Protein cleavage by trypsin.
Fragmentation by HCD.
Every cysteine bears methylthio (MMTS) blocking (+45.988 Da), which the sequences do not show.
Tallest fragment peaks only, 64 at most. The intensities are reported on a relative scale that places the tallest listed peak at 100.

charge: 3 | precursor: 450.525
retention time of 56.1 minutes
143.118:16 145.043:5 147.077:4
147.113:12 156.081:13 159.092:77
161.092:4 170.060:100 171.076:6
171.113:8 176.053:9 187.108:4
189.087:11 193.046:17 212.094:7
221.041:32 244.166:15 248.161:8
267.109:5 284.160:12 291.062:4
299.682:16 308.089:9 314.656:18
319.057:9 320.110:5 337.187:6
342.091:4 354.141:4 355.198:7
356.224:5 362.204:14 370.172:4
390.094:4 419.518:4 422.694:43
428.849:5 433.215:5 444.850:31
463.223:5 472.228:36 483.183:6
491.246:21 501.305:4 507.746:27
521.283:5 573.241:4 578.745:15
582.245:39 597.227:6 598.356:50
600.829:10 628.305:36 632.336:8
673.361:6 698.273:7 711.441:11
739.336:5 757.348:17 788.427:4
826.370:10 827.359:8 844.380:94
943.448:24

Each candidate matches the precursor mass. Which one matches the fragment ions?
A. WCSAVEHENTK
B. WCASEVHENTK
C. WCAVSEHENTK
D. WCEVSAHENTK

C - WCAVSEHENTK.

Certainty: 0.99
Matched peaks: 147.113 [y1]; 248.161 [y2]; 362.204 [y3]; 491.246 [y4]; 628.305 [y5]; 314.656 [y5²⁺]; 757.348 [y6]; 844.380 [y7]; 422.694 [y7²⁺]; 943.448 [y8]; 472.228 [y8²⁺]; 507.746 [y9²⁺]; 582.245 [y10²⁺]; 739.336 [y6-H2O]; 370.172 [y6-H2O²⁺]; 826.370 [y7-H2O]; 827.359 [y7-NH3]; 463.223 [y8-H2O²⁺]; 573.241 [y10-H2O²⁺]; 308.089 [a2]; 444.850 [precursor-NH3³⁺]; 143.118 [int AV-CO]; 171.113 [int AV]; 187.108 [int VS]; 193.046 [int CA-CO]; 221.041 [int CA]; 267.109 [int EH]; 320.110 [int CAV]; 354.141 [int SEH]; 483.183 [int SEHE]; 159.092 [imm. W]